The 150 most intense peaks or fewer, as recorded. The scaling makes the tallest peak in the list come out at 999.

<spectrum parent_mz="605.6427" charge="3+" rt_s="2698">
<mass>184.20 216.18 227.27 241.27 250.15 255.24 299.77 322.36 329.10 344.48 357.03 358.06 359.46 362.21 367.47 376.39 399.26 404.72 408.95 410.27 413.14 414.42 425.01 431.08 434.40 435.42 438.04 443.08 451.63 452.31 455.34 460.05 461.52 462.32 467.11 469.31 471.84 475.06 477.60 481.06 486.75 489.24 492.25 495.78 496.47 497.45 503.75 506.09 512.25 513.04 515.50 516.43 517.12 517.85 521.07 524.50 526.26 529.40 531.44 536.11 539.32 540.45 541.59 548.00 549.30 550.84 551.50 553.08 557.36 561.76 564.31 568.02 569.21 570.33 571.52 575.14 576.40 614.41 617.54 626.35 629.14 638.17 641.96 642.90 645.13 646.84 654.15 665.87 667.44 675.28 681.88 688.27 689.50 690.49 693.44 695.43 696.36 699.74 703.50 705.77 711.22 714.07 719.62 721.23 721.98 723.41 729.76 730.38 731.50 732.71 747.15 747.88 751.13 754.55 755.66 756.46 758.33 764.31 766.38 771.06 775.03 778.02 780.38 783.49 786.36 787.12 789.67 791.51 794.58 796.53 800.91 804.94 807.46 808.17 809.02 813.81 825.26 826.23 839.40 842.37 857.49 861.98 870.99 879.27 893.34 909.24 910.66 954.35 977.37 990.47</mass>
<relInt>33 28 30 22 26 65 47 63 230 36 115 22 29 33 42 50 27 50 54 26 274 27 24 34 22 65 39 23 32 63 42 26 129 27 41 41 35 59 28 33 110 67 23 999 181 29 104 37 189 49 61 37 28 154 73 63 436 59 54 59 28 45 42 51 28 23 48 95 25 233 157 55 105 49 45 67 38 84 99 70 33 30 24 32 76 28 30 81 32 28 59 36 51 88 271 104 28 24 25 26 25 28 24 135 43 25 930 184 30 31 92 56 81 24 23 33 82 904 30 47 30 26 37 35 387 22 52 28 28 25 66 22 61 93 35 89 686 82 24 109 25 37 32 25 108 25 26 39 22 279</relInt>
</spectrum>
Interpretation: [Carbamidomethyl]-WLKEPNPEAEELFR, probability 0.85
Modifications: carbamidomethylation on the N-terminus
Chemical formula: C83H123N21O25
Calculated monoisotopic mass: 1813.8999 Da
Error: +3.5 ppm
Intensity explained: 51%
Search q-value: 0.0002
Protein match: Ryanodine receptor 2 (Ryr2, E9Q401)
Observed mass: 1813.906 Da
Order taken from the database: E11-R14
Ion assignments: y4 = 564.31, y6 = 764.31, y7 = 893.34, y8 = 990.47, y8^2+ = 495.78, y11^2+ = 665.87, y12^2+ = 729.76, y13^2+ = 786.36, b2 = 357.03, b4 = 614.41, b5 = 711.22, b6 = 825.26, b6^2+ = 413.14, b7^2+ = 461.52, b8^2+ = 526.26, b9^2+ = 561.76, a2 = 329.10, y5 or b5-18 = 693.44, b12^2+ or y6-17 = 747.15, b2 M+1 = 358.06, b6 M+1 = 826.23

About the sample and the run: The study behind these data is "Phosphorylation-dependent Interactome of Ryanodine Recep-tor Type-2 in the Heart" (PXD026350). Organism: Mus musculus. The sample: material: heart ventricle lysate. Peptides were produced with trypsin as the protease. Tandem mass spectra were obtained on LTQ Orbitrap Discovery by means of CID fragmentation. Expect fragment mass errors of up to 0.5 m/z.